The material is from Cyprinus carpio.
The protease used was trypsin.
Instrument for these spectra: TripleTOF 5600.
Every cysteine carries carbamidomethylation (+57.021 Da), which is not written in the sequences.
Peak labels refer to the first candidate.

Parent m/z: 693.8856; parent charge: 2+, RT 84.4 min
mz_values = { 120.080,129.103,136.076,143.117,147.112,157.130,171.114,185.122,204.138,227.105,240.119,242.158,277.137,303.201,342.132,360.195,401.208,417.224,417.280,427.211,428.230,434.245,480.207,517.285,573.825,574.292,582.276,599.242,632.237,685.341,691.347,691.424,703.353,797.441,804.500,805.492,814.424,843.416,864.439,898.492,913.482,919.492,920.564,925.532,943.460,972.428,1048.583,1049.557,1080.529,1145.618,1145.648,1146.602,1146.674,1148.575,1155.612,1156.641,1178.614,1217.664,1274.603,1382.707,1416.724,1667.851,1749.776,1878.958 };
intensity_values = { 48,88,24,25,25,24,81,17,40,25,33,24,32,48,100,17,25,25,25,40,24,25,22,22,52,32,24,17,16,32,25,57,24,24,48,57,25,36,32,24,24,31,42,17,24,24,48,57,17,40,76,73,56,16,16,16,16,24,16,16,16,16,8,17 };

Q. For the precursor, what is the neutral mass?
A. Computed: 1385.757 Da. Method: (m/z − 1.00728) × 2.

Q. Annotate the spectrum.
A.
y1: 147.11
y2: 204.14
y3: 303.20
y6: 691.42
y7: 804.50
y9: 1048.58
y10: 1145.62
b2: 171.11
b8: 843.42
y1-18: 129.10
a2: 143.12
internal-PED: 342.13
imm. F: 120.08

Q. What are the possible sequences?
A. GIAPEDIFQLVGK
Reliability: 0.99

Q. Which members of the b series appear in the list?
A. b2 and b8.

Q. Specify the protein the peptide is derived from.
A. N-acetylneuraminate-9-phosphate synthase (LOC109090659, A0A9Q9WE69), residues 321 to 333; the same sequence is also encoded elsewhere (other genes: 2).